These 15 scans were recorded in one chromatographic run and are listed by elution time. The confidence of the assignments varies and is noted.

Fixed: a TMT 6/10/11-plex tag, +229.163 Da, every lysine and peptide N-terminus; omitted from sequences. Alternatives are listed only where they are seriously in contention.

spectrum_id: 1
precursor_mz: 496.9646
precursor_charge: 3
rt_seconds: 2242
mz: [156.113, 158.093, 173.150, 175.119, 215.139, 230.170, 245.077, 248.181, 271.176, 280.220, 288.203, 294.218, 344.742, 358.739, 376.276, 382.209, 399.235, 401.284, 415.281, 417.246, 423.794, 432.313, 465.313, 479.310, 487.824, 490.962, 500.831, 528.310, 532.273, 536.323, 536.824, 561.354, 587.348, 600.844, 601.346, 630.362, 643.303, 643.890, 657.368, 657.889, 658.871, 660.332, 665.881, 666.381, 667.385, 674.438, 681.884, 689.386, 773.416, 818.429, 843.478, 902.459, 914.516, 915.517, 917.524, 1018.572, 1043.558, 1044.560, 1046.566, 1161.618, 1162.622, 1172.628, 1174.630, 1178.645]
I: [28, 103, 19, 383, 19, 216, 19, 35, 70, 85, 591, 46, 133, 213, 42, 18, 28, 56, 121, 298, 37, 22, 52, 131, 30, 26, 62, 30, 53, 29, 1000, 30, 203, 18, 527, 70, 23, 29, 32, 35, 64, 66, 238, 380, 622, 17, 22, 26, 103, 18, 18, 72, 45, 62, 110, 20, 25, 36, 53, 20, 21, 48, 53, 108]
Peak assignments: 175.119 y1+; 288.203 y2+; 417.246 y3+; 532.273 y4+; 660.332 y5+; 415.281 b3++; 479.310 b4++; 536.824 b5++; 601.346 b6++; 657.889 b7++; 158.093 y1-NH3+; 271.176 y2-NH3+; 399.235 y3-H2O+; 643.303 y5-NH3+; 528.310 b5-NH3++; 490.962 prec-H2O+++; 245.077 int(DE); 230.170 whole tag
Top candidate: LKEQDELR
Certainty: probable, 85%
Other candidates: nothing close
Modified residues: only the fixed ones
Share of listed intensity explained: 52%
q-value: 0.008

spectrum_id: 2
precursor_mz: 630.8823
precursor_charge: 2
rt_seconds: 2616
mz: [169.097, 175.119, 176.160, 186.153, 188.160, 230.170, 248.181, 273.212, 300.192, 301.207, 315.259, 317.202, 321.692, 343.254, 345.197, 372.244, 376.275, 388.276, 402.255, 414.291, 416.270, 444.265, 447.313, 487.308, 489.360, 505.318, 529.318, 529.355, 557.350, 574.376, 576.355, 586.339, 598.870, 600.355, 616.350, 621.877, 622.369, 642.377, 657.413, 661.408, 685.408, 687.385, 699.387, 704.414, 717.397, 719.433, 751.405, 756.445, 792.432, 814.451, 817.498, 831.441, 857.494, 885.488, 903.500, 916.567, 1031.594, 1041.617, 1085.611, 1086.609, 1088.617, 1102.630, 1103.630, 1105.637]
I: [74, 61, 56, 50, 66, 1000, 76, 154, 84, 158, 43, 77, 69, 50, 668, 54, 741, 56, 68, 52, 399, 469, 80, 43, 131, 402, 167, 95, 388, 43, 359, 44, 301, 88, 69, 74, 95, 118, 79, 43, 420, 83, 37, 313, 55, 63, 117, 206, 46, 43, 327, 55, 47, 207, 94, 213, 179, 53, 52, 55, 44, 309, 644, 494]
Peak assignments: 376.275 y1+; 505.318 y2+; 576.355 y3+; 704.414 y4+; 817.498 y5+; 916.567 y6+; 345.197 b1+; 444.265 b2+; 557.350 b3+; 685.408 b4+; 756.445 b5+; 885.488 b6+; 487.308 y2-H2O+; 687.385 y4-NH3+; 317.202 a1+; 416.270 a2+; 529.355 a3+; 657.413 a4+; 857.494 a6+; 621.877 prec-H2O++; 622.369 prec-NH3++; 230.170 whole tag
Top candidate: DVLQAEK
Certainty: probable, 90%
Other candidates: nothing close
Modified residues: only the fixed ones
Share of listed intensity explained: 59%
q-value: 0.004

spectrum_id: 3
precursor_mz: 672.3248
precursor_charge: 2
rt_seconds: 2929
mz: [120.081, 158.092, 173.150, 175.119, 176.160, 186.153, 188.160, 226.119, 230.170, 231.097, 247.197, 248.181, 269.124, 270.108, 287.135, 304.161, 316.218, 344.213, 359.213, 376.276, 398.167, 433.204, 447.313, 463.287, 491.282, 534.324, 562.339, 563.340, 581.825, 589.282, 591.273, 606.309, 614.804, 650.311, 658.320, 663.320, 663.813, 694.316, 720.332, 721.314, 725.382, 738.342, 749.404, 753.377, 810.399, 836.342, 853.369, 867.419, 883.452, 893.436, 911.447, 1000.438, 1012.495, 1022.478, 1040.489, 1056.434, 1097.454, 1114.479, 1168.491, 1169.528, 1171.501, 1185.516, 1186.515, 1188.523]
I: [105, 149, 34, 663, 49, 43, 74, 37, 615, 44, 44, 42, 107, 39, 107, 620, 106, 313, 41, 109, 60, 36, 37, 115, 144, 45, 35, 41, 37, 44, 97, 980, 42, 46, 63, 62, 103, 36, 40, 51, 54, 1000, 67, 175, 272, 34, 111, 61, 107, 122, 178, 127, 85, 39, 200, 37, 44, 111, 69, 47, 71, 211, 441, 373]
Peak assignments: 175.119 y1+; 304.161 y2+; 433.204 y3+; 853.369 y7+; 1000.438 y8+; 344.213 b1+; 491.282 b2+; 911.447 b6+; 1040.489 b7+; 1169.528 b8+; 158.092 y1-NH3+; 287.135 y2-NH3+; 836.342 y7-NH3+; 893.436 b6-H2O+; 1022.478 b7-H2O+; 316.218 a1+; 463.287 a2+; 883.452 a6+; 1012.495 a7+; 663.320 prec-H2O++; 663.813 prec-NH3++; 120.081 immonium F; 230.170 whole tag
Top candidate: NFEFGSEER
Certainty: favoured, 65%
Other candidates: nothing close

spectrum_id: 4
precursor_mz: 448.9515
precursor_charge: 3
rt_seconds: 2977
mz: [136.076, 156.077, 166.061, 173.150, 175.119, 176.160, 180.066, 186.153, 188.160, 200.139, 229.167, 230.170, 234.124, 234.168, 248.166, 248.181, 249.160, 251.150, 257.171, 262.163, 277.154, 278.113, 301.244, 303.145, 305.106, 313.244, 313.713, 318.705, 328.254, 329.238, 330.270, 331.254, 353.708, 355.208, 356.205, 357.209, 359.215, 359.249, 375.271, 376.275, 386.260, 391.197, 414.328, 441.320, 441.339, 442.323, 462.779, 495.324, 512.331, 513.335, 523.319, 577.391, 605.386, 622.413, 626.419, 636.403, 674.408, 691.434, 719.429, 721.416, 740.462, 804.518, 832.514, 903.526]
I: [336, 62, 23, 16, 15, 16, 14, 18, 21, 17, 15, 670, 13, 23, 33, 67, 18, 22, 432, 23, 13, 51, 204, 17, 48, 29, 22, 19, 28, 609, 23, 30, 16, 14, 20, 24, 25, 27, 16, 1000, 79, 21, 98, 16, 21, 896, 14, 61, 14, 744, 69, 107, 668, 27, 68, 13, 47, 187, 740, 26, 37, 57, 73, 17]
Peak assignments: none made
Top candidate: not identified

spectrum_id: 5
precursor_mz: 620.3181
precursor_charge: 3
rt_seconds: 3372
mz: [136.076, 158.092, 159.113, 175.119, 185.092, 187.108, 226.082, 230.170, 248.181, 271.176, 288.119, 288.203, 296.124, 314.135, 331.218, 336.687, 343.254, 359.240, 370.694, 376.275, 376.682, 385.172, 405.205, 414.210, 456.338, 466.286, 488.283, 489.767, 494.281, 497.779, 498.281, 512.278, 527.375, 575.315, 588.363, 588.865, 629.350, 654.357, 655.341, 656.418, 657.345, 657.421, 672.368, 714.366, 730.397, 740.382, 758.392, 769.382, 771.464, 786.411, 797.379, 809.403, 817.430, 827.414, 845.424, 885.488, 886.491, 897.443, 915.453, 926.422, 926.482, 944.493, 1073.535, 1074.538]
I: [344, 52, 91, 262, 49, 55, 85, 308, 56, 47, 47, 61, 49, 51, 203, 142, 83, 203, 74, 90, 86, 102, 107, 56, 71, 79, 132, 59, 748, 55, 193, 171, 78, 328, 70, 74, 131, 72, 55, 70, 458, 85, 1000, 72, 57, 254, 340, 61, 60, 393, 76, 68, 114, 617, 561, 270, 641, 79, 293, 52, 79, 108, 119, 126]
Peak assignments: 175.119 y1+; 288.203 y2+; 359.240 y3+; 488.283 y4+; 575.315 y5+; 672.368 y6+; 336.687 y6++; 786.411 y7+; 915.453 y8+; 331.218 b1+; 494.281 b2+; 657.345 b3+; 758.392 b4+; 845.424 b5+; 944.493 b6+; 1073.535 b7+; 158.092 y1-NH3+; 271.176 y2-NH3+; 654.357 y6-H2O+; 655.341 y6-NH3+; 769.382 y7-NH3+; 897.443 y8-H2O+; 740.382 b4-H2O+; 827.414 b5-H2O+; 926.482 b6-H2O+; 466.286 a2+; 629.350 a3+; 730.397 a4+; 817.430 a5+; 159.113 int(SV-CO); 185.092 int(PS); 187.108 int(SV); 288.119 int(SEA); 296.124 int(PSE-H2O); 314.135 int(PSE); 385.172 int(PSEA); 136.076 immonium Y; 230.170 whole tag; 1074.538 b7+ M+1
Top candidate: TYYTSVENPSEALR
Certainty: secure, 99%
Other candidates: nothing close
Modified residues: only the fixed ones
Share of listed intensity explained: 75%
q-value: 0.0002

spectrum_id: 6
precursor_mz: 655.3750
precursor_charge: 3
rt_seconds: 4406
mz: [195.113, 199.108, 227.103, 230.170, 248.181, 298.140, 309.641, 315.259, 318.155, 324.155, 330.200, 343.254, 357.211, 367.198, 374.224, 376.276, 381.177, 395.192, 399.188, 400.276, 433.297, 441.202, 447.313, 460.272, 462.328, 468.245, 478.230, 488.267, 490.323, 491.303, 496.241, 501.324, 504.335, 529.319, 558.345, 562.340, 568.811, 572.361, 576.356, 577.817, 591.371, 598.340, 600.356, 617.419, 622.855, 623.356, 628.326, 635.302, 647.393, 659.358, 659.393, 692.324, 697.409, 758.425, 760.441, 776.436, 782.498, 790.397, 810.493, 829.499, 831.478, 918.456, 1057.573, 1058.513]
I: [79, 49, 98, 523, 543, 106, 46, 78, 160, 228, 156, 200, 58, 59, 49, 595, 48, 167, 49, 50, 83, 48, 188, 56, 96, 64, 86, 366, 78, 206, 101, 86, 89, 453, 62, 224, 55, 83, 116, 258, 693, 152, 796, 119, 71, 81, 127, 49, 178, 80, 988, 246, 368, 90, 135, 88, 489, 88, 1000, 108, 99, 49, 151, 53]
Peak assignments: 376.276 y1+; 491.303 y2+; 562.340 y3+; 659.393 y4+; 330.200 y4++; 760.441 y5+; 831.478 y6+; 1057.573 y8+; 577.817 y9++; 343.254 b1+; 400.276 b2+; 529.319 b3+; 600.356 b4+; 697.409 b5+; 810.493 b6+; 568.811 y9-H2O++; 315.259 a1+; 501.324 a3+; 572.361 a4+; 782.498 a6+; 195.113 int(PP); 199.108 int(TP); 227.103 int(PE); 298.140 int(EAP); 324.155 int(PPE); 395.192 int(PPEA); 399.188 int(PEAT); 496.241 int(PPEAT); 230.170 whole tag
Top candidate: LGEAPLPPEATPADK
Certainty: secure, 99%
Other candidates: nothing close
Modified residues: only the fixed ones
Share of listed intensity explained: 63%
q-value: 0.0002

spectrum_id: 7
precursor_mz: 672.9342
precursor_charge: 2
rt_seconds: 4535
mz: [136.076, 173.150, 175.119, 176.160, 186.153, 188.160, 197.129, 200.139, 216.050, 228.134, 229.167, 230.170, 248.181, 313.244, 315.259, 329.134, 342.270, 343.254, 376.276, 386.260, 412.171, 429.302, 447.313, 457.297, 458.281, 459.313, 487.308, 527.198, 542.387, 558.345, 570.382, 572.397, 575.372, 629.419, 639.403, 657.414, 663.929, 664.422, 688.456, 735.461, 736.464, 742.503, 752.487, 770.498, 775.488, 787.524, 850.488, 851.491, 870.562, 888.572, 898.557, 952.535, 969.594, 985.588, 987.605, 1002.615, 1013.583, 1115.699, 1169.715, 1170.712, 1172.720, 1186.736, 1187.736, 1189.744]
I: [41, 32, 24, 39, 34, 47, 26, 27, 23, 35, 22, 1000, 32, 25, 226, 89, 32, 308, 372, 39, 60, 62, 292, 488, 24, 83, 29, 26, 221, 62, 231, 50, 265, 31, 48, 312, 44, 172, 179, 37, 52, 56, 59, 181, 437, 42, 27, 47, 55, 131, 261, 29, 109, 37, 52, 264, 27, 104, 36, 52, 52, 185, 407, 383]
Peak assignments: 376.276 y1+; 447.313 y2+; 575.372 y3+; 688.456 y4+; 775.488 y5+; 888.572 y6+; 1002.615 y7+; 343.254 b1+; 457.297 b2+; 570.382 b3+; 657.414 b4+; 770.498 b5+; 898.557 b6+; 969.594 b7+; 558.345 y3-NH3+; 870.562 y6-H2O+; 985.588 y7-NH3+; 639.403 b4-H2O+; 752.487 b5-H2O+; 315.259 a1+; 429.302 a2+; 542.387 a3+; 629.419 a4+; 742.503 a5+; 663.929 prec-H2O++; 664.422 prec-NH3++; 200.139 int(NI-CO); 228.134 int(NI); 230.170 whole tag
Top candidate: LNISLQAK
Certainty: probable, 95%
Other candidates: nothing close
Modified residues: only the fixed ones
Share of listed intensity explained: 72%
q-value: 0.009

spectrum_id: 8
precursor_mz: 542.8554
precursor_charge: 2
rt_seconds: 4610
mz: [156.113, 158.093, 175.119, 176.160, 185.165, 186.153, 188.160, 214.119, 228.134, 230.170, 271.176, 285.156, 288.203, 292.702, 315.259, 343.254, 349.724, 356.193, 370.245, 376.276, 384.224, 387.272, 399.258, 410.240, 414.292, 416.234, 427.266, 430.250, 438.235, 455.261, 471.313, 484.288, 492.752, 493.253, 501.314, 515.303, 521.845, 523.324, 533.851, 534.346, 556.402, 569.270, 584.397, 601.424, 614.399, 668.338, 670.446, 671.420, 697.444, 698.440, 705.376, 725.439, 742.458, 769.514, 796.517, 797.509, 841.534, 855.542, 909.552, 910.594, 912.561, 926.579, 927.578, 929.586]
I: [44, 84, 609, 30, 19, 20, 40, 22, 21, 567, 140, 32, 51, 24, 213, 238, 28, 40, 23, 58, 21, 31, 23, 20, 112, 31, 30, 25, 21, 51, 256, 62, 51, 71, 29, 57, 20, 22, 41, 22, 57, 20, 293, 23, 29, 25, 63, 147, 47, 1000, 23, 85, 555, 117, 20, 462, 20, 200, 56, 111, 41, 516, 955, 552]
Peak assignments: 175.119 y1+; 288.203 y2+; 387.272 y3+; 501.314 y4+; 671.420 y6+; 742.458 y7+; 343.254 b1+; 414.292 b2+; 584.397 b4+; 698.440 b5+; 797.509 b6+; 910.594 b7+; 158.093 y1-NH3+; 271.176 y2-NH3+; 370.245 y3-NH3+; 484.288 y4-NH3+; 315.259 a1+; 556.402 a4+; 670.446 a5+; 769.514 a6+; 533.851 prec-H2O++; 534.346 prec-NH3++; 214.119 int(NV); 285.156 int(VAN); 356.193 int(AVAN); 384.224 int(VANV); 230.170 whole tag
Top candidate: IAVANVLR
Certainty: favoured, 70%
Other candidates: nothing close

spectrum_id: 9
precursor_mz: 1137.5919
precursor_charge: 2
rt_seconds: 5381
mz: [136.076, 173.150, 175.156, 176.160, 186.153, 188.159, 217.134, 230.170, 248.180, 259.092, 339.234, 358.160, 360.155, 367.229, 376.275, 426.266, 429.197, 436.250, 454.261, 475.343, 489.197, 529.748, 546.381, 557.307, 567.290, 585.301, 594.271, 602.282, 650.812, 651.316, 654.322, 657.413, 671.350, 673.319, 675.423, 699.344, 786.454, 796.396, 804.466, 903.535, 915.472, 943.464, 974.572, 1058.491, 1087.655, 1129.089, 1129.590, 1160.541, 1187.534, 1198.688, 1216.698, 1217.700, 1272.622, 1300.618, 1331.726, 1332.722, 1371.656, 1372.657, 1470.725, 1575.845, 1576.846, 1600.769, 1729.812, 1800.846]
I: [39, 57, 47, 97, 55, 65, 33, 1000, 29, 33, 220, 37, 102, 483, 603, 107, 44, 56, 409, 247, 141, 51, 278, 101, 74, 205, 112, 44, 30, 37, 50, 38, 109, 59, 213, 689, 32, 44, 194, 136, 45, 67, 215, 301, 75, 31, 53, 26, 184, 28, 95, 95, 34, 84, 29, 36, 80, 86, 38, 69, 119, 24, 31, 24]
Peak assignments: 376.275 y1+; 475.343 y2+; 546.381 y3+; 675.423 y4+; 804.466 y5+; 903.535 y6+; 974.572 y7+; 1087.655 y8+; 1216.698 y9+; 1331.726 y10+; 1575.845 y12+; 367.229 b1+; 454.261 b2+; 585.301 b3+; 699.344 b4+; 796.396 b5+; 943.464 b6+; 1058.491 b7+; 1187.534 b8+; 594.271 b8++; 1300.618 b9+; 650.812 b9++; 1371.656 b10+; 1470.725 b11+; 657.413 y4-H2O+; 786.454 y5-H2O+; 1198.688 y9-H2O+; 436.250 b2-H2O+; 567.290 b3-H2O+; 339.234 a1+; 426.266 a2+; 557.307 a3+; 671.350 a4+; 915.472 a6+; 1272.622 a9+; 1129.089 prec-NH3++; 259.092 int(EE); 358.160 int(DEI); 360.155 int(PFD); 429.197 int(DEIA); 489.197 int(PFDE); 602.282 int(PFDEI); 673.319 int(PFDEIA); 230.170 whole tag; 651.316 b9++ M+1; 1129.590 prec-NH3++ M+1; 1217.700 y9+ M+1; 1332.722 y10+ M+1; 1372.657 b10+ M+1; 1576.846 y12+ M+1
Top candidate: HSMNPFDEIAVEEAVK
Certainty: secure, 99%
Other candidates: nothing close
Modified residues: only the fixed ones
Share of listed intensity explained: 92%
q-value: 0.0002

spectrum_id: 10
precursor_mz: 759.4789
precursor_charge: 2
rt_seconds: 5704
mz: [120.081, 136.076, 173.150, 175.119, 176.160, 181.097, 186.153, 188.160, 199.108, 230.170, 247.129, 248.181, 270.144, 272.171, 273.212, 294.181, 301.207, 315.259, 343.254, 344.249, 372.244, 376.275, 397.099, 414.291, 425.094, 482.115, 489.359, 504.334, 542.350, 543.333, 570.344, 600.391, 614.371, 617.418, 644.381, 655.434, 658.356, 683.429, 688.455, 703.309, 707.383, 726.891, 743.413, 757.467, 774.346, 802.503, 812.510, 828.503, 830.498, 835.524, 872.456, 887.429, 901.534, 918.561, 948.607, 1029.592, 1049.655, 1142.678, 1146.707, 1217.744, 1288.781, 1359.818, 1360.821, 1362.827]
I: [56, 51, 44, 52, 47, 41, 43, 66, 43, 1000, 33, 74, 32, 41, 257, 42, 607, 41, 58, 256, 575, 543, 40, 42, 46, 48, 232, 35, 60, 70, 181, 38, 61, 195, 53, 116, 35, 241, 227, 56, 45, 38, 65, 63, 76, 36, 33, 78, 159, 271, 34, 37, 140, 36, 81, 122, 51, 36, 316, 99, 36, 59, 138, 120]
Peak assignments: 376.275 y1+; 688.455 y4+; 835.524 y5+; 948.607 y6+; 1146.707 y8+; 1217.744 y9+; 301.207 b1+; 372.244 b2+; 570.344 b4+; 683.429 b5+; 830.498 b6+; 1142.678 b9+; 273.212 a1+; 344.249 a2+; 542.350 a4+; 655.434 a5+; 802.503 a6+; 181.097 int(TP-H2O); 199.108 int(TP); 270.144 int(ATP); 120.081 immonium F; 230.170 whole tag
Top candidate: AATPLFGVRK
Certainty: outside chance, 35%
Other candidates: nothing close

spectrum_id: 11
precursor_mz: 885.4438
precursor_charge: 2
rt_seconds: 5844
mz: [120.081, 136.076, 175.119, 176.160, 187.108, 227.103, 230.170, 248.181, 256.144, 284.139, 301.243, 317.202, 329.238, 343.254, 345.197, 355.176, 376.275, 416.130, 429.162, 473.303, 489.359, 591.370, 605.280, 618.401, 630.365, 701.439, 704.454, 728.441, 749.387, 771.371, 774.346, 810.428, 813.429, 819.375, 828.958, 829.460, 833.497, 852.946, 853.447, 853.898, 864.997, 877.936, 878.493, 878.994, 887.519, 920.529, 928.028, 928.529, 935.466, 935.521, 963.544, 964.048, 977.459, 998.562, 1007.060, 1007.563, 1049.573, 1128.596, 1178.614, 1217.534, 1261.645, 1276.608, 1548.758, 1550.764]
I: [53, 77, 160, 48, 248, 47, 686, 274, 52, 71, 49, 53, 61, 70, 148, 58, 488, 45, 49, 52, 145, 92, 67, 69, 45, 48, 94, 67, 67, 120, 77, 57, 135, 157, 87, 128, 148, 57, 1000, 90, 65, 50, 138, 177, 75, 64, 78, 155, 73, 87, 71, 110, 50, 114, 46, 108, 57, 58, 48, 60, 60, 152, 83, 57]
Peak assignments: 376.275 y1+; 489.359 y2+; 618.401 y3+; 345.197 b1+; 605.280 b3+; 819.375 b5+; 701.439 y4-CH4SO+; 887.519 y5-CH4SO+; 1217.534 b8-CH4SO+; 317.202 a1+; 853.447 prec-CH4SO++; 230.170 whole tag
Top candidate: DMEVDWM[+15.9949]ELK
Certainty: probable, 90%
Other candidates: nothing close
Modified residues: oxidation on M7
Share of listed intensity explained: 40%

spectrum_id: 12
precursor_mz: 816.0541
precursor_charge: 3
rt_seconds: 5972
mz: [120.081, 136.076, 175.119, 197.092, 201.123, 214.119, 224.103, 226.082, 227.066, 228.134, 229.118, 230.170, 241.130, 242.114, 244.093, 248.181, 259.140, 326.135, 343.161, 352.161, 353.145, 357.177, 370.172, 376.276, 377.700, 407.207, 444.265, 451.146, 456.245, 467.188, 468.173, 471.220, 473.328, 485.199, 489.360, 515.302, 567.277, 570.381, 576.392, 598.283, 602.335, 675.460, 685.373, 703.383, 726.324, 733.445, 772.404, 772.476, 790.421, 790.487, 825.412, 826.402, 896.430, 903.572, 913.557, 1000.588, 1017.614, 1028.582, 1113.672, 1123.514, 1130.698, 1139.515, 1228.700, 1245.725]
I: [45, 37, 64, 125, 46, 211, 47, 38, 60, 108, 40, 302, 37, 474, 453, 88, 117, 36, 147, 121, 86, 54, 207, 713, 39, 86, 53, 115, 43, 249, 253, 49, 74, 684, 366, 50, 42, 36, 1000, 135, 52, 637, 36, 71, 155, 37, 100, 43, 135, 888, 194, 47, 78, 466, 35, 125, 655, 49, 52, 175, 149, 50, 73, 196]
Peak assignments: 175.119 y1+; 407.207 y3+; 726.324 y6+; 896.430 y8+; 1139.515 y10+; 444.265 b2+; 515.302 b3+; 602.335 b4+; 703.383 b5+; 790.421 b6+; 1123.514 b9+; 259.140 y2-NH3+; 685.373 b5-H2O+; 772.404 b6-H2O+; 120.081 immonium F; 230.170 whole tag
Top candidate: VDASTSMSDLANEAVGFDMTR
Certainty: probable, 90%
Other candidates: nothing close
Modified residues: only the fixed ones
Share of listed intensity explained: 14%
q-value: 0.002

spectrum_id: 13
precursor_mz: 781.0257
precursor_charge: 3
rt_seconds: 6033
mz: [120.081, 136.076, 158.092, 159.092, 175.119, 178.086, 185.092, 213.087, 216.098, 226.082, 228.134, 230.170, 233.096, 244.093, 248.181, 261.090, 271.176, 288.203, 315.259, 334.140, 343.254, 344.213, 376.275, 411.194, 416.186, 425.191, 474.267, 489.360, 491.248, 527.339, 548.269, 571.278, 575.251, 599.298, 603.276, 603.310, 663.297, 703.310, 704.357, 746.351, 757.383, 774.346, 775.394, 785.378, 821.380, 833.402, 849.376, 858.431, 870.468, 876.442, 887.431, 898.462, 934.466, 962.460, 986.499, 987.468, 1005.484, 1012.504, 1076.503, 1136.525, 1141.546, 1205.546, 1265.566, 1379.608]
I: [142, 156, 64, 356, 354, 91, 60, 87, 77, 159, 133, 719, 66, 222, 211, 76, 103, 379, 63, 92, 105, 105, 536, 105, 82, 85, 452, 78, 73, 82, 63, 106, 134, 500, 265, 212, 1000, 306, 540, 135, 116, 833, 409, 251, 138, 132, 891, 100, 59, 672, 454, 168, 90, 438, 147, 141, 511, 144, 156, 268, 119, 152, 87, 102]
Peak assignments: 175.119 y1+; 288.203 y2+; 474.267 y4+; 603.310 y5+; 704.357 y6+; 775.394 y7+; 876.442 y8+; 1005.484 y9+; 1136.525 y10+; 1265.566 y11+; 1379.608 y12+; 344.213 b1+; 491.248 b2+; 548.269 b3+; 663.297 b4+; 849.376 b5+; 962.460 b6+; 1076.503 b7+; 1205.546 b8+; 158.092 y1-NH3+; 271.176 y2-NH3+; 757.383 y7-H2O+; 858.431 y8-H2O+; 987.468 y9-H2O+; 599.298 b4-CH4SO+; 785.378 b5-CH4SO+; 898.462 b6-CH4SO+; 1012.504 b7-CH4SO+; 1141.546 b8-CH4SO+; 821.380 a5+; 934.466 a6+; 216.098 int(NE-CO); 226.082 int(NE-H2O); 228.134 int(LN); 233.096 int(EM-CO); 244.093 int(NE); 261.090 int(EM); 159.092 immonium W; 230.170 whole tag
Top candidate: NM[+15.9949]GDWLNEMETATEGELR
Certainty: secure, 99%
Other candidates: nothing close
Modified residues: oxidation on M2
Share of listed intensity explained: 70%
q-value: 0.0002

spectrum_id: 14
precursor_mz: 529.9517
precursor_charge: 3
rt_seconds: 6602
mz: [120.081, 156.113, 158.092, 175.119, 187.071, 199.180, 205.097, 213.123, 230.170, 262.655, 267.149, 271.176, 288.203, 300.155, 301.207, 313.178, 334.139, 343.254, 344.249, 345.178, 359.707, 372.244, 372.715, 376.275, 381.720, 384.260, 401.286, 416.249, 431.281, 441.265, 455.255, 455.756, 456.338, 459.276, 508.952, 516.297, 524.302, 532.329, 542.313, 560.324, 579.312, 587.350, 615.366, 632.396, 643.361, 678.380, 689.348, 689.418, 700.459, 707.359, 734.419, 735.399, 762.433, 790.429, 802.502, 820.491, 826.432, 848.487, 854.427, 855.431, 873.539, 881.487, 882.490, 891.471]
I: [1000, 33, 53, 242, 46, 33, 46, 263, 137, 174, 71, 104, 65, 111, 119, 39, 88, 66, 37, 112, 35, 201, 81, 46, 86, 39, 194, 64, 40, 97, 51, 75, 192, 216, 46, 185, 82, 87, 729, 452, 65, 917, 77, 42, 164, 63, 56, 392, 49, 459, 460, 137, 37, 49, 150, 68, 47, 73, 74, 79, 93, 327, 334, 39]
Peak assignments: 175.119 y1+; 288.203 y2+; 401.286 y3+; 587.350 y5+; 734.419 y6+; 881.487 y7+; 301.207 b1+; 372.244 b2+; 459.276 b3+; 560.324 b4+; 707.359 b5+; 854.427 b6+; 158.092 y1-NH3+; 271.176 y2-NH3+; 384.260 y3-NH3+; 441.265 b3-H2O+; 542.313 b4-H2O+; 643.361 b5-CH4SO+; 689.348 b5-H2O+; 790.429 b6-CH4SO+; 344.249 a2+; 431.281 a3+; 532.329 a4+; 826.432 a6+; 187.071 int(GE); 205.097 int(FG); 300.155 int(GEL); 334.139 int(FGE); 120.081 immonium F; 230.170 whole tag; 855.431 b6+ M+1; 882.490 y7+ M+1
Top candidate: AASTM[+15.9949]FFGELLR
Certainty: secure, 99%
Other candidates: nothing close
Modified residues: oxidation on M5
Share of listed intensity explained: 70%
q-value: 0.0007

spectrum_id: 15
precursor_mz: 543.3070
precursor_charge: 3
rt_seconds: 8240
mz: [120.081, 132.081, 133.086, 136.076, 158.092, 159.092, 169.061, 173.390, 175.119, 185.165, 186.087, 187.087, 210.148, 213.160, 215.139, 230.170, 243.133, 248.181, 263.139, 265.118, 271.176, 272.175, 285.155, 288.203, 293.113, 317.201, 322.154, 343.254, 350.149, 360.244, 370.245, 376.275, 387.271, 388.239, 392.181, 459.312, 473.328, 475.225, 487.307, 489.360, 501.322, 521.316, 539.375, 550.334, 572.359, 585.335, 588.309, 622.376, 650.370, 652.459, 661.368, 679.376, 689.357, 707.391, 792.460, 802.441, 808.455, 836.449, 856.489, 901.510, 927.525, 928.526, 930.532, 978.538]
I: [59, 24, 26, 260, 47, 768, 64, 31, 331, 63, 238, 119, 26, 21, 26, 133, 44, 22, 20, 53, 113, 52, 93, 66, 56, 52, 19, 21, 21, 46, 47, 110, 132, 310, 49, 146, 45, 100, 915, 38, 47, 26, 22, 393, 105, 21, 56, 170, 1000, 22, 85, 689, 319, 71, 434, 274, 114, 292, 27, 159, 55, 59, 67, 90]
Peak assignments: 175.119 y1+; 288.203 y2+; 387.271 y3+; 550.334 y4+; 679.376 y5+; 792.460 y6+; 978.538 y7+; 317.201 b1+; 388.239 b2+; 487.307 b3+; 650.370 b4+; 836.449 b5+; 158.092 y1-NH3+; 271.176 y2-NH3+; 370.245 y3-NH3+; 661.368 y5-H2O+; 360.244 a2+; 459.312 a3+; 622.376 a4+; 808.455 a5+; 185.165 int(VI-CO); 213.160 int(VI); 215.139 int(IE-CO); 243.133 int(IE); 263.139 int(VY); 265.118 int(EY-CO); 293.113 int(EY); 322.154 int(YW-CO); 350.149 int(YW); 392.181 int(EYV); 136.076 immonium Y; 159.092 immonium W; 230.170 whole tag
Top candidate: SAVYWIEYVIR
Certainty: secure, 99%
Other candidates: nothing close
Modified residues: only the fixed ones
Share of listed intensity explained: 75%
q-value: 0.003

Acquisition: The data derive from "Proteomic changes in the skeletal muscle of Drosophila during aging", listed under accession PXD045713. The sample originates from Drosophila melanogaster. Conditions of this sample: run type: fraction series; strain: w1118; material: thorax (skeletal muscle), male; mixed conditions: age 1 week and 8 weeks; fraction: 12. Protein cleavage by trypsin. Instrument: Orbitrap Fusion, HCD.